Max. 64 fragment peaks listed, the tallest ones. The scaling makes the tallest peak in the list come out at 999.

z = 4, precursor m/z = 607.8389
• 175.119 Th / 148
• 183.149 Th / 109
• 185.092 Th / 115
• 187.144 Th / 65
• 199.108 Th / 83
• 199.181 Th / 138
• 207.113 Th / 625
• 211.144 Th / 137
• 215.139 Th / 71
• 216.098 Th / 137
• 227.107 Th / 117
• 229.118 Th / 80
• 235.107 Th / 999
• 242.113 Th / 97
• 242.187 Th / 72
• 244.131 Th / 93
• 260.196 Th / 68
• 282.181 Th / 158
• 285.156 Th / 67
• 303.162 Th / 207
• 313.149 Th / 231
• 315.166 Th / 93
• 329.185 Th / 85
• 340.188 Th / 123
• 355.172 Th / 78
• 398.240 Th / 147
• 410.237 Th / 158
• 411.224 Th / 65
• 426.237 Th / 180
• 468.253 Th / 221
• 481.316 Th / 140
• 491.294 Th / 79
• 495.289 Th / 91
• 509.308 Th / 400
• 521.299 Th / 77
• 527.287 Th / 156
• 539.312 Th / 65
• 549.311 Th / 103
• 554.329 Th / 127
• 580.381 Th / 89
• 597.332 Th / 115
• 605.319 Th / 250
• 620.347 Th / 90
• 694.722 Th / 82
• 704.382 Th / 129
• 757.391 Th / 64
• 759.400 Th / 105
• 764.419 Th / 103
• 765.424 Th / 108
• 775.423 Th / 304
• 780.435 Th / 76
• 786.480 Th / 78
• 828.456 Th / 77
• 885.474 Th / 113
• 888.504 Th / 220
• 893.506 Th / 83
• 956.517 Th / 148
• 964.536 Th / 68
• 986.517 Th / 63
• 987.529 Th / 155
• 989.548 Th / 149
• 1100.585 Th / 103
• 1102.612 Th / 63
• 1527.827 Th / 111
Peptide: YAIPSGALKPELAQTLAVHLQAH, 90%
Modified residues: none
Monoisotopic mass: 2427.3274 Da
Error: -0.4 ppm
Explained intensity: 59%
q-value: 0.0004
Source protein: DUF2863 family protein (Rmet_2494, Q1LKF5)
Residues: 111-133
Protein's organism: Cupriavidus metallidurans
Measured neutral mass: 2427.326 Da
Termini: one end was not made by the enzyme
Order not shown by the fragments: Y1-A2, I3-L8, P10-Q14, Q21-H23
Annotated peaks:
235.107,b2
207.113,a2
775.423,y7
605.319,y5
313.149,int PSGA
468.253,y4
888.504,y8
303.162,y5²⁺
426.237,int PSGAL
282.181,int AIP
989.548,y9
211.144,int IP
216.098,int SGA
704.382,y6
554.329,int PSGALK
340.188,int PEL
185.092,int PS
1527.827,y14
183.149,int IP-CO
549.311,y21⁴⁺
1100.585,y10-NH3
764.419,y14²⁺
242.113,int PSG
355.172,y3
828.456,y15²⁺
242.187,int LK
215.139,int TL
411.224,int PELA
187.144,int TL-CO

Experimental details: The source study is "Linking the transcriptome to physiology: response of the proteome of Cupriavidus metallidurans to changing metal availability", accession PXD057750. The sample comes from Cupriavidus metallidurans CH34. Recorded for this sample: medium: Tris-buffered mineral salt medium with sodium gluconate. Protein cleavage by trypsin. Which instrument and fragmentation? Orbitrap Exploris 480 and HCD.